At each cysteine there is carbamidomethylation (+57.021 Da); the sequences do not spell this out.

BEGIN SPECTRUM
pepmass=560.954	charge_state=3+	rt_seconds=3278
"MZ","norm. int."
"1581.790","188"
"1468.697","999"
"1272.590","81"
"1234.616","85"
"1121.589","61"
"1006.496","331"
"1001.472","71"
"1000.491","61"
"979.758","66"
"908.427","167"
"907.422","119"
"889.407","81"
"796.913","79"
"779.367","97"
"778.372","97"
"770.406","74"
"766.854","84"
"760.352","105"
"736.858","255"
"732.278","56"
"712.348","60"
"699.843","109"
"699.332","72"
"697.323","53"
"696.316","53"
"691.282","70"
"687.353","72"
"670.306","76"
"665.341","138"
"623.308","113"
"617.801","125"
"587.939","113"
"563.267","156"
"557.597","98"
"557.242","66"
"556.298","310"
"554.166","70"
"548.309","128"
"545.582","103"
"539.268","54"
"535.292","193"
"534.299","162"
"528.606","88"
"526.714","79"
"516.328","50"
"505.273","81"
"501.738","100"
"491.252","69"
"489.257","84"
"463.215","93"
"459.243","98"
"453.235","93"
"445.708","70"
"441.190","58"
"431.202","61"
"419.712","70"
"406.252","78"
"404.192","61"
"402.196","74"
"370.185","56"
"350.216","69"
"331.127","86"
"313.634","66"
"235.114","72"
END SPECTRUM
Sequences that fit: {"VLAYDIVENEEMKK": "99%"}
Calculated monoisotopic mass: 1679.8440 Da; Explained intensity: 37%; Bonds covered: 9 of 13; Protein: D-lactate dehydrogenase (SAMN05444388_11375, A0A1M5UAT3); Species: Flavobacterium johnsoniae; Residues the ladder does not order: D5-I6, N9-E10, M12-K14
Assigned peaks: 406.252 y3 +MKK | 535.292 y4 +E | 778.372 y6 +NE | 907.422 y7 +E | 1006.496 y8 +V | 1234.616 y10 +DI | 617.801 y10^2 | 699.332 y11^2 +Y | 1468.697 y12 +A | 1581.790 y13 +L | 760.352 y6-H2O | 889.407 y7-H2O | 445.708 y7-NH3^2 | 1000.491 b9-NH3 | 491.252 internal YDIV

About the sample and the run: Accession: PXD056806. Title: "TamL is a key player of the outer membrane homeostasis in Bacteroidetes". Species: Flavobacterium johnsoniae. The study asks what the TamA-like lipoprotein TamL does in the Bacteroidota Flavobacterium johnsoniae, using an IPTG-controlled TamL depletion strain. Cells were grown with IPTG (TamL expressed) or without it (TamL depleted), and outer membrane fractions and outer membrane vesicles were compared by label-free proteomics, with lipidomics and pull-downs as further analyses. For digestion, trypsin was used. Spectrometer: timsTOF Pro.